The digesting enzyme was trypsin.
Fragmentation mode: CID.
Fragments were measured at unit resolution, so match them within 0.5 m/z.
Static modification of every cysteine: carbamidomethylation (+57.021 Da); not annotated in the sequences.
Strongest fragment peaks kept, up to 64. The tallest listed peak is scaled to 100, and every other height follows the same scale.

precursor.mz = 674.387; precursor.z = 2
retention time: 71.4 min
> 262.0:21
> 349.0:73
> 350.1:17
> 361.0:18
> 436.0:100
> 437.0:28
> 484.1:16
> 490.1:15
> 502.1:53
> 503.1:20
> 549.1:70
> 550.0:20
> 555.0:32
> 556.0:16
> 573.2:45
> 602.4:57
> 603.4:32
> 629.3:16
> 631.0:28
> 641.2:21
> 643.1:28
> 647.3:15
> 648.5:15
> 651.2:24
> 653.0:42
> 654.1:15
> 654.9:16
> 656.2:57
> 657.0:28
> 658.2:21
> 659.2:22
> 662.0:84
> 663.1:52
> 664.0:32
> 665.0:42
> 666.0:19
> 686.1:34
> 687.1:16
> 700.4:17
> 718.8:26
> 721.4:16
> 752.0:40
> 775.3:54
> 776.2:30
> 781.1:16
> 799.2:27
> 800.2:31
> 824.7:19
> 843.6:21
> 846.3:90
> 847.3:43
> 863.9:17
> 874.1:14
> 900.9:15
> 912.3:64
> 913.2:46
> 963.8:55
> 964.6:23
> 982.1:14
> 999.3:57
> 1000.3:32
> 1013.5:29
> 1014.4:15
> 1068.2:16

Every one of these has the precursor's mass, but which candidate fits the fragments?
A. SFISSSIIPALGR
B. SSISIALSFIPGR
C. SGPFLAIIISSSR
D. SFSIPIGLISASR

Answer: C
b and y ions matched: 3 for A, 1 for B, 15 for C and 3 for D.

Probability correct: 0.99
Fragment ions: y4 436.0; y8 846.3; y6 662.0; y3 349.0; y5 549.1; b9 912.3; y11(2+) 602.4; b10 999.3; y7 775.3; b5 502.1; b9 isotope 913.2; b6 573.2; y8 isotope 847.3; precursor-H2O(2+) 665.0; b7 686.1; b10 isotope 1000.3; y7 isotope 776.2; y4 isotope 437.0; b8 799.2; y2 262.0; y5 isotope 550.0; b5 isotope 503.1; a4 361.0; y3 isotope 350.1; b7 isotope 687.1; b5-H2O 484.1